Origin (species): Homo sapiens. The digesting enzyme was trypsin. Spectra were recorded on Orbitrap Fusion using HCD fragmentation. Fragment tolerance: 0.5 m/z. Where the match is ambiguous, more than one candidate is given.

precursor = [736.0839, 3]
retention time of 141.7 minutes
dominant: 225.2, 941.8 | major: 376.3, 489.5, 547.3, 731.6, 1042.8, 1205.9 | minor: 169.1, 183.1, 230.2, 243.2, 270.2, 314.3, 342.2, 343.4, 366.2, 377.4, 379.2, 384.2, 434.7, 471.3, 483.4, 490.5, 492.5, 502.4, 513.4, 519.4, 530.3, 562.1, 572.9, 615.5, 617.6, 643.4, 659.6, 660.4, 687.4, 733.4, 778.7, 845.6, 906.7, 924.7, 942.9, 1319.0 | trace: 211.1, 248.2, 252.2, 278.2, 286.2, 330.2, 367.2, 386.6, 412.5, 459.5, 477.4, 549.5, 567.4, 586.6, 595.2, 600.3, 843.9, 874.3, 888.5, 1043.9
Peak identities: 225.2 [b2-H2O], 941.8 [y6], 376.3 [y1], 1205.9 [y8], 731.6 [y4], 489.5 [y2], 1042.8 [y7], 617.6 [y3], 243.2 [b2], 942.9 [y6 iso1], 342.2 [b3], 314.3 [a3], 492.5 [b9-H2O^2 or b5-H2O], 1319.0 [y9], 377.4 [y1 iso1], 490.5 [y2 iso1], 888.5 [b8], 1043.9 [y7 iso1]
Top candidate: (+42.01)-SLVPATNYIYTPLNQLK(+229.16) (0.99)
Modified residues: acetylation on the N-terminus and a TMT 6/10/11-plex tag on K17 | Chemical formula: C100[13C]4H165N22[15N]O29 | Monoisotopic mass: 2205.2248 Da | Bonds covered: 10 of 16 | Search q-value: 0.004 | Protein match: Protection of telomeres protein 1 (POT1, Q9NUX5) | Residues the ladder does not order: S1-L2, P4-Y8, P12-L13